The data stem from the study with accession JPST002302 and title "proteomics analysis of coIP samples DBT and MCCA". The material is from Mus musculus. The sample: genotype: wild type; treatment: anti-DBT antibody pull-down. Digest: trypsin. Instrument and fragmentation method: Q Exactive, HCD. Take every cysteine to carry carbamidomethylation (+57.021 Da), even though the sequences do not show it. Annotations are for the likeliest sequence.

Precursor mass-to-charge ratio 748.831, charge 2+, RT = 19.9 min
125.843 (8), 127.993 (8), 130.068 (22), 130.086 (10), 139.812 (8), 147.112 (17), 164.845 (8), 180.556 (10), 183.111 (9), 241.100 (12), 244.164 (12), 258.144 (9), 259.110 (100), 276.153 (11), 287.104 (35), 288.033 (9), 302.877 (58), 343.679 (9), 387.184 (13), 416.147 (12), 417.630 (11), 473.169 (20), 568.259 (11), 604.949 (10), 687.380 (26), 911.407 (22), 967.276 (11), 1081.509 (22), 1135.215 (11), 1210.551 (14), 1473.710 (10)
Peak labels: 259.110 [a2]; 287.104 [b2]; 1081.509 [y9]; 911.407 [y7]; 473.169 [b4]; 147.112 [y1]; 1210.551 [y10]; 387.184 [y3-H2O]; 416.147 [b3]; 568.259 [y4]; 276.153 [y2]; 130.086 [y1-NH3]; 258.144 [y2-H2O]
Best hit: (+26.02)-EMEGLSQQYEEK (0.90)
Modifications: an acetaldehyde adduct on the N-terminus | Backbone bonds with an ion: 7 of 11 | Source protein: Myosin-11 (Myh11, O08638) | Location: 1400-1411 | Protein's organism: Mus musculus | Stretches of unproven order: E1-M2, S6-Q8, Y9-E10